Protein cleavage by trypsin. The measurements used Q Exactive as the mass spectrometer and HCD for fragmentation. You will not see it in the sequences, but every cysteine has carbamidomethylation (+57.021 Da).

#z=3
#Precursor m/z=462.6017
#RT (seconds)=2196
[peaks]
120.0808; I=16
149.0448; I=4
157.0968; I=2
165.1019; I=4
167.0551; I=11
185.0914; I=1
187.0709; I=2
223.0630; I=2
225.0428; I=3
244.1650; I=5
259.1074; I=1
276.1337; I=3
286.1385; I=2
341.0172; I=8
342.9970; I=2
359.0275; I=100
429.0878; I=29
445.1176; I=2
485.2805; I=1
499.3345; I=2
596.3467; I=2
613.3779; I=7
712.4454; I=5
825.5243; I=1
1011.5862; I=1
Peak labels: 120.0808 imm F | 613.3779 y5 | 712.4454 y6 | 244.1650 y2 | 276.1337 b2 | 499.3345 y4 | 596.3467 y5-NH3 | 1011.5862 y9 | 825.5243 y7 | 259.1074 b2-NH3
Best candidate: FQVGEIVNVRPK, probability 99%
Modified residues: none
Theoretical neutral mass: 1384.7827 Da
Matched intensity: 20%
Bond coverage: 7 of 11
Order not shown by the fragments: F1-Q2, G4-E5, V9-R10, P11-K12